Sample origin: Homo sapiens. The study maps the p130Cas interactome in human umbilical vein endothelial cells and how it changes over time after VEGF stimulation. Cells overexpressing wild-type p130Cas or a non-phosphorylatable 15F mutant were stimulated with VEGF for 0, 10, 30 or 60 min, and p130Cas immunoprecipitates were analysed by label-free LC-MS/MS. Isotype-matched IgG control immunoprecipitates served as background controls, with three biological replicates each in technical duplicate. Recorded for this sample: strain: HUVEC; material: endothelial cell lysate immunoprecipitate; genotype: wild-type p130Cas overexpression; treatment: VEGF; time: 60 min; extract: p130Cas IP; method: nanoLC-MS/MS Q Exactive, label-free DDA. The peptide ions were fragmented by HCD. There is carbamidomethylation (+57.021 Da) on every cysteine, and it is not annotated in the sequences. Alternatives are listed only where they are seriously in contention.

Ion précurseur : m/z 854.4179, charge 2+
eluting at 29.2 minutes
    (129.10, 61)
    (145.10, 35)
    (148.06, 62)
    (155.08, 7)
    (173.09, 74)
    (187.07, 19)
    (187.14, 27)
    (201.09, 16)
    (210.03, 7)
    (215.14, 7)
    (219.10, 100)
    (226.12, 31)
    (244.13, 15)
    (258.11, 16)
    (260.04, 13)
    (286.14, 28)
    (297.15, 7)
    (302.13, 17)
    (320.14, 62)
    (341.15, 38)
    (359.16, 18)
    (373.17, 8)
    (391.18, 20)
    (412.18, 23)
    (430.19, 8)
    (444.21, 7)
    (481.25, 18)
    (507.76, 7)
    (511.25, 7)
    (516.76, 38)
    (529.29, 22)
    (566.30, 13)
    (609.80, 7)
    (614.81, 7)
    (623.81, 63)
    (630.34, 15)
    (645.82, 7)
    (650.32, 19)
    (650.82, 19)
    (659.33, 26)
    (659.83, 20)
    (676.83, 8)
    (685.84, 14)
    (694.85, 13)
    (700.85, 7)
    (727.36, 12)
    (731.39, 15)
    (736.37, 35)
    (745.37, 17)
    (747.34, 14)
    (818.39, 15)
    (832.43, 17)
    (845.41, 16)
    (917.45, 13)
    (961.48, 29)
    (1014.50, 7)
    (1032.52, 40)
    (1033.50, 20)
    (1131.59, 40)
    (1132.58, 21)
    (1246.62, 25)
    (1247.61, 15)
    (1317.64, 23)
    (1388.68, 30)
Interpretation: [Carbamyl]-YLAGEVAESADIARAE
Posterior probability: 0.90
Mods: carbamylation on the N-terminus
Chemical formula: C72H114N20O28
Monoisotopic mass: 1706.8111 Da
Mass error: +5.9 ppm
Matched intensity: 30%
Bonds covered: 5 of 15
Protein match: SAC3 domain-containing protein 1 (SAC3D1, A6NKF1)
Precursor neutral mass: 1706.821 Da
Residues whose order the peaks leave open: Y1-L2, G4-S9, A10-R14
Annotated peaks: {"148.06": "y1", "201.09": "y2-H2O", "219.10": "y2", "258.11": "internal AGE", "286.14": "internal GEV", "359.16": "internal AESA", "650.32": "y13-H2O++", "650.82": "y13-H2O++ 13C", "685.84": "y14-H2O++", "694.85": "y14++", "727.36": "y7-H2O", "736.37": "b14-H2O++", "745.37": "y7", "845.41": "precursor-H2O++", "1014.50": "y10-H2O", "1317.64": "y13", "1388.68": "y14"}